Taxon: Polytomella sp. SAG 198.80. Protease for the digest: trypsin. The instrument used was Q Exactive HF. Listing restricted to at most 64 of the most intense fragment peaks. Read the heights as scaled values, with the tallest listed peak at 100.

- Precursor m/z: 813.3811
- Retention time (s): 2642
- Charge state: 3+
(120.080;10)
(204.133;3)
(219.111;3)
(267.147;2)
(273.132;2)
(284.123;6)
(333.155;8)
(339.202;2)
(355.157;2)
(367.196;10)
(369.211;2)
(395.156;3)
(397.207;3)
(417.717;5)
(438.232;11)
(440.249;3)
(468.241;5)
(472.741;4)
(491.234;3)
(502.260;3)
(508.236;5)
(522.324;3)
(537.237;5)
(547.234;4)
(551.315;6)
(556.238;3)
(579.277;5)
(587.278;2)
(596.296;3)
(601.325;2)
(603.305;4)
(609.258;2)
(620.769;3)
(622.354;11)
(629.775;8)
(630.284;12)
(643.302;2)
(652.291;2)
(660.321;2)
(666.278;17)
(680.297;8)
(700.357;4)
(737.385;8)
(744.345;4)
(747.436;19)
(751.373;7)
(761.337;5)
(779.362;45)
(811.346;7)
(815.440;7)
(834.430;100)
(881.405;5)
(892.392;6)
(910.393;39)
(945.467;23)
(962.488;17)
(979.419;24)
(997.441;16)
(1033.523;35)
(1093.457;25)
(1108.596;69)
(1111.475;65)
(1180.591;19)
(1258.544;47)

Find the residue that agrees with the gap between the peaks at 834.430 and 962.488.
With a residue mass of 128.059, glutamine (Q) matches the gap of 128.058.

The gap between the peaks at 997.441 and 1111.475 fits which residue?
The step is 114.034; asparagine (N) has residue mass 114.043 and matches it.

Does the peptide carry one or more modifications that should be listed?
The answer is no.

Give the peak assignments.
204.133	y(2)+ +GK
367.196	y(3)+ +Y
438.232	y(4)+ +A
551.315	y(5)+ +L
622.354	y(6)+ +A
737.385	y(7)+ +D
834.430	y(8)+ +P
417.717	y(8)++
962.488	y(9)+ +Q
1033.523	y(10)+ +A
1180.591	y(11)+ +F
537.237	b(5)+
666.278	b(6)+ +E
779.362	b(7)+ +L
997.441	b(9)+ +MS
1111.475	b(10)+ +N
556.238	b(10)++
1258.544	b(11)+ +F
629.775	b(11)++
945.467	y(9)-NH3+
472.741	y(9)-H2O++
892.392	b(8)-H2O+
979.419	b(9)-H2O+
1093.457	b(10)-H2O+
547.234	b(10)-H2O++
620.769	b(11)-H2O++
751.373	a(7)+
219.111	internal FA
284.123	internal PDA
397.207	internal PDAL
468.241	internal PDALA
120.080	imm(F)

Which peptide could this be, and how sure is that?
VANHDELMSNFFAQPDALAYGK, 99%